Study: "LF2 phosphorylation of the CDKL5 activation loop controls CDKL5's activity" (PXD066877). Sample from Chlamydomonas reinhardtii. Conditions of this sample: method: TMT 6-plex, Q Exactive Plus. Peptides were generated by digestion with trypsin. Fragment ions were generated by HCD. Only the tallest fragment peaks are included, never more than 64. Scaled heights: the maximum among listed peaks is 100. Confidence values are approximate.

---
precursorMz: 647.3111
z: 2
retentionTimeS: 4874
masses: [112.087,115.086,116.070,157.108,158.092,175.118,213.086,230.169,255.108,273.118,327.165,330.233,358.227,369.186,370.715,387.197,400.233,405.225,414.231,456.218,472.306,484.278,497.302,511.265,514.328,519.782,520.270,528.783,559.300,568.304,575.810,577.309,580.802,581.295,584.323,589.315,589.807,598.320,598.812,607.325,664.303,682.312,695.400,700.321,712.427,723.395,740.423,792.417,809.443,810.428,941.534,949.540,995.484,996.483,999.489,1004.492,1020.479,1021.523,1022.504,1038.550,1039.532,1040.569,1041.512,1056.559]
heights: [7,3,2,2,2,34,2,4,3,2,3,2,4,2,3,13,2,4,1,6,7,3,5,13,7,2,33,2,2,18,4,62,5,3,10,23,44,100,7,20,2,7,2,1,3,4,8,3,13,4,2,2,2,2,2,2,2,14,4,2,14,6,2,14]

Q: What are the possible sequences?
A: [TMT6plex]-QRPES[Phospho]PDR 99%

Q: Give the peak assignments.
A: y1 175.118 | y3 387.197 | b1 358.227 | b2 514.328 | b4 740.423 | b4++ 370.715 | y1-H2O 157.108 | y1-NH3 158.092 | y2-NH3 273.118 | y3-H2O 369.186 | y4-H3PO4 456.218 | y6-H3PO4 682.312 | b2-NH3 497.302 | b4-NH3 723.395 | b5-H3PO4 809.443 | b5-H3PO4++ 405.225 | b7-H3PO4 1021.523 | b7-H3PO4++ 511.265 | a1 330.233 | a4 712.427 | parent-H3PO4++ 598.320 | int. PD 213.086 | imm R-NH3 112.087 | cleaved tag 230.169

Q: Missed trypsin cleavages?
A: Zero missed sites.

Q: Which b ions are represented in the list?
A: b1, b2 and b4.